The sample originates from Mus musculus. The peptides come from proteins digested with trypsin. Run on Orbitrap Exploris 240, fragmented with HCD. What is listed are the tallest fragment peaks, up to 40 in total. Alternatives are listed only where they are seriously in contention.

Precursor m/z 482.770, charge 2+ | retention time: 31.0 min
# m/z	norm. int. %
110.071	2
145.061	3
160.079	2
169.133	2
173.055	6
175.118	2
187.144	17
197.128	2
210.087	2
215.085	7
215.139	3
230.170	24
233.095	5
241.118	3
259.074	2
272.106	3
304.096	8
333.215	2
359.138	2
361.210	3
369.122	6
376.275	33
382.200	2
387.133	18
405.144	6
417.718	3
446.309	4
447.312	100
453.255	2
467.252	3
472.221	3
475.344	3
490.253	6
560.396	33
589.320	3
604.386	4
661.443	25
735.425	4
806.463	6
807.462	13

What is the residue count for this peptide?
Peptide length = 7 residues.

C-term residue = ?
K = lysine.

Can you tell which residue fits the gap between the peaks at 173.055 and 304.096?
Observed 131.041, residue mass 131.040, matched to methionine (M).

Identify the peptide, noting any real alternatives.
1. DGMTIAK[+229.1629] (very strong, 98%)

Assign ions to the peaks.
a2: 145.061
b2: 173.055
internal TI-28: 187.144
internal TI-18: 197.128
internal MT-18: 215.085
internal TI: 215.139
whole tag: 230.170
internal MT: 233.095
b3: 304.096
y1: 376.275
b4-18: 387.133
b4: 405.144
y2: 447.312
y3: 560.396
y4: 661.443

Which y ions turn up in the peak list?
y1, y2, y3 and y4.

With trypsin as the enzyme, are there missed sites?
No, none.